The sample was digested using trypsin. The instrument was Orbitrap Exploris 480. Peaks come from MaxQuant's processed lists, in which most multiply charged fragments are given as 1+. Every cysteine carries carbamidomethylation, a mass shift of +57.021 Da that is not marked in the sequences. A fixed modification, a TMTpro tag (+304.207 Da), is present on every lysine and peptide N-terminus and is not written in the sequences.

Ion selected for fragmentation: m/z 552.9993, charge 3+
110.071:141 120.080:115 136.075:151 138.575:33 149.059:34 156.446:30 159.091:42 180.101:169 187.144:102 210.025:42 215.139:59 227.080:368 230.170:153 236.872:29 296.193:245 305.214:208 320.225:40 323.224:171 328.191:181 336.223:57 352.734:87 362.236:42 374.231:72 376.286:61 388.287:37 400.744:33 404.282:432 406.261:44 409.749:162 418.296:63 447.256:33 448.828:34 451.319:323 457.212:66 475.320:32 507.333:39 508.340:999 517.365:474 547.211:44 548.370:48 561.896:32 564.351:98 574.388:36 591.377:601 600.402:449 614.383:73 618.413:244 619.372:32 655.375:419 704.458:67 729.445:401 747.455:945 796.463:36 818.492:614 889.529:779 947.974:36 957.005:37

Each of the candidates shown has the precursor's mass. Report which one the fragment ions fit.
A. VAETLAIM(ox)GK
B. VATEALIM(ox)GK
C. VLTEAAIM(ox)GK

Pick C, VLTEAAIM(ox)GK. The number of matched b and y ions is 8 for A, 7 for B and 10 for C.

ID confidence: confident, 99%
Assigned peaks: 187.14 -> int. LT-CO, 215.14 -> int. LT, 296.19 -> y3-CH4SO(2+), 305.21 -> intact tag, 328.19 -> y3(2+), 376.29 -> a1, 404.28 -> b1, 447.26 -> y6-NH3(2+), 451.32 -> y1, 508.34 -> y2, 517.37 -> b2, 591.38 -> y3-CH4SO, 600.40 -> b3-H2O, 618.41 -> b3, 655.38 -> y3, 704.46 -> y4-CH4SO, 729.45 -> b4-H2O, 747.46 -> b4, 818.49 -> b5, 889.53 -> b6